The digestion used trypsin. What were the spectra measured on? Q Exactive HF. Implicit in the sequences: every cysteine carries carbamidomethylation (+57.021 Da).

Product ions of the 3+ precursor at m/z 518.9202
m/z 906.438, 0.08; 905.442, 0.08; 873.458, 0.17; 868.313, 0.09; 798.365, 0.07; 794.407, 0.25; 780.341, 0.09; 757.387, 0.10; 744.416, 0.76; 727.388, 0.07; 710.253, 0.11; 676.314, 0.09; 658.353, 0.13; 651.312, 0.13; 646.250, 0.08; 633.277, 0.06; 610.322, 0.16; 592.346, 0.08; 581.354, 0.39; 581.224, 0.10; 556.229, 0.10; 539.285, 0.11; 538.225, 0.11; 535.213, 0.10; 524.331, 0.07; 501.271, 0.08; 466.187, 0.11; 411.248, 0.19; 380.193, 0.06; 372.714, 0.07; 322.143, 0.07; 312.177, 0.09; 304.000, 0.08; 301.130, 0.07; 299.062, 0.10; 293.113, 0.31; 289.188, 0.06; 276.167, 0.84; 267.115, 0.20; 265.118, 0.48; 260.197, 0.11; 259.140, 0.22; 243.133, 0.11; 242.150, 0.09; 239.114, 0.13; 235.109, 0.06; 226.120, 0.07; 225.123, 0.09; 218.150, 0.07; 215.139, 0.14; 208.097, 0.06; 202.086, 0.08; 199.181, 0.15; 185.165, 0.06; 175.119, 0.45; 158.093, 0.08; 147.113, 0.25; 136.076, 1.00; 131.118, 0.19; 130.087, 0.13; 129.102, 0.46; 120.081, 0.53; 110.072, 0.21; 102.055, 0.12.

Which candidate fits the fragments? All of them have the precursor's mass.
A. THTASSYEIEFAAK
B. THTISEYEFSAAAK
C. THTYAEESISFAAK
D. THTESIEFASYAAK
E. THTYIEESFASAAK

D = THTESIEFASYAAK. Matched b and y fragment ions: 4 for A, 4 for B, 4 for C, 10 for D and 4 for E.

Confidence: high, 99%
Identified fragments: immonium E 102.055, immonium H 110.072, immonium F 120.081, y1-H2O 129.102, y1-NH3 130.087, immonium Y 136.076, y1 147.113, y2 218.150, b4++ 235.109, b2 239.114, y3 289.188, b5-H2O 538.225, y5 539.285, b5 556.229, y6 610.322, b6-H2O 651.312, y7 757.387, b7-H2O 780.341, b7 798.365